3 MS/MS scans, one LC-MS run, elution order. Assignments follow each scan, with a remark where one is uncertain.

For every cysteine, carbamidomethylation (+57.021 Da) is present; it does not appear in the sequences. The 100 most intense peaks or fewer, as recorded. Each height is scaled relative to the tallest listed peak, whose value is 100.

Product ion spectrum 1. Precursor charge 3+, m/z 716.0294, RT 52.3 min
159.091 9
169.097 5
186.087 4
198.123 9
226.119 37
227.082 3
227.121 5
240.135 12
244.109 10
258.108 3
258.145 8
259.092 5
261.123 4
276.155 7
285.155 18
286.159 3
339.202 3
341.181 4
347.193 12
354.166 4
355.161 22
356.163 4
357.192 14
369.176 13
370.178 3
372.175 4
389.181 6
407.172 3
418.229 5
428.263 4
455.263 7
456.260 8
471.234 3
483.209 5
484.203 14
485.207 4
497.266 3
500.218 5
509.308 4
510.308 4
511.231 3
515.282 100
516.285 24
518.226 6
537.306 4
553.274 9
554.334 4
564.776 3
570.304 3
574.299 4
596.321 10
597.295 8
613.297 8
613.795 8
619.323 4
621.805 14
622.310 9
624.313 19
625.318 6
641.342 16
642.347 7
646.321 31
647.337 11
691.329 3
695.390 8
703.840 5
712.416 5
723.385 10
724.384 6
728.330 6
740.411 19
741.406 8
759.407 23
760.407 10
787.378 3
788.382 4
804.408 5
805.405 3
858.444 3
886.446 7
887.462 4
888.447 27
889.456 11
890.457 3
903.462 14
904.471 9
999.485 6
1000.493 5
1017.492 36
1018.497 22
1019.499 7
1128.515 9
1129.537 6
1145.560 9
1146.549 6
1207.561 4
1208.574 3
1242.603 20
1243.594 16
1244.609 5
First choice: WGLVNAVYPQEELMPAAEK picked at isotope +1
Estimated confidence: 0.99
Next best: none
PTMs: none | Protein's organism: Pseudoramibacter alactolyticus | Order not shown by the fragments: W1-G2, E18-K19
Ion assignments:
  159.091 immonium W
  169.097 int. PA
  186.087 int. NA
  198.123 int. PQ-CO
  226.119 int. PQ
  227.121 int. PQ iso1
  240.135 int. PAA
  244.109 b2+
  258.108 int. QE
  258.145 y5++
  259.092 int. EE
  261.123 int. YP
  276.155 y2+
  285.155 int. VNA
  286.159 int. VNA iso1
  347.193 y3+
  354.166 int. EEL-H2O
  355.161 int. PQE
  356.163 int. PQE iso1
  357.192 b3+
  369.176 int. PAAE
  370.178 int. PAAE iso1
  372.175 int. EEL
  389.181 int. YPQ
  418.229 y4+
  428.263 a4+
  456.260 b4+
  484.203 int. PQEE
  485.207 int. PQEE iso1
  497.266 y5-H2O+
  515.282 y5+
  516.285 y5+ iso1
  518.226 int. YPQE
  553.274 b5-NH3+
  570.304 b5+
  613.297 y11-NH3++
  613.795 y11-NH3++ iso1
  621.805 y11++
  622.310 y11++ iso1
  624.313 b6-NH3+
  625.318 b6-NH3+ iso1
  641.342 b6+
  642.347 b6+ iso1
  646.321 y6+
  712.416 a7+
  723.385 b7-NH3+
  724.384 b7-NH3+ iso1
  728.330 int. PQEELM
  740.411 b7+
  759.407 y7+
  760.407 y7+ iso1
  788.382 y14++
  886.446 b8-NH3+
  888.447 y8+
  889.456 y8+ iso1
  890.457 y8+ iso2
  999.485 y9-H2O+
  1000.493 y9-H2O+ iso1
  1017.492 y9+
  1018.497 y9+ iso1
  1019.499 y9+ iso2
  1128.515 y10-NH3+
  1145.560 y10+
  1242.603 y11+

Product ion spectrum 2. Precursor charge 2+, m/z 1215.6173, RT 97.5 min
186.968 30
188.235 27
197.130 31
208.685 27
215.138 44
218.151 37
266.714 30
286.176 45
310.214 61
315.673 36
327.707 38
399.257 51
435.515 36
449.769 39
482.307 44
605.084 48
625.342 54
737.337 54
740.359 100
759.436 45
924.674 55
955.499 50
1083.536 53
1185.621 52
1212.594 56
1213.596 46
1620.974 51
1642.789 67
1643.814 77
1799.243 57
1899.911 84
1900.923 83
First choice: ITIAMGSITDTIEETIDYLMAK picked at isotope +1
Estimated confidence: 0.90
Next best: none
PTMs: none | Protein's organism: Pseudoramibacter alactolyticus | Order not shown by the fragments: I1-T2, I3-A4, G6-I8, T9-I12, E14-I16, Y18-M20, A21-K22
Ion assignments:
  197.130 b2-H2O+
  215.138 b2+
  218.151 y2+
  286.176 int. TIA
  310.214 b3-H2O+
  399.257 b4+
  625.342 y5+
  740.359 y6+
  1083.536 y9+
  1212.594 y10+
  1213.596 y10+ iso1
  1642.789 y14+
  1899.911 y17+
  1900.923 y17+ iso1

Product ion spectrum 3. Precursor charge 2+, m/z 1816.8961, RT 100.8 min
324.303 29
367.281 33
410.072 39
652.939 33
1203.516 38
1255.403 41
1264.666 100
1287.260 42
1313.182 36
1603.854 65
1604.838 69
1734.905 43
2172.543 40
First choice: GSTIVPLYDDMFDILSEMPELPAYVGFITGPSR picked at isotope +2
Estimated confidence: 0.60
Next best: none
Ion assignments:
  1264.666 y12+
  1603.854 y15+
  1734.905 y16+

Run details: Organisms in this study: Anaerostipes caccae and Pseudoramibacter alactolyticus. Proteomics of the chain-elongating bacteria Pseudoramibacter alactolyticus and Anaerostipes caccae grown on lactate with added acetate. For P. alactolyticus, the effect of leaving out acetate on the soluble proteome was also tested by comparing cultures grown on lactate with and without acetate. The enzyme used for digestion was trypsin. Instrument: Q Exactive; fragmentation: HCD.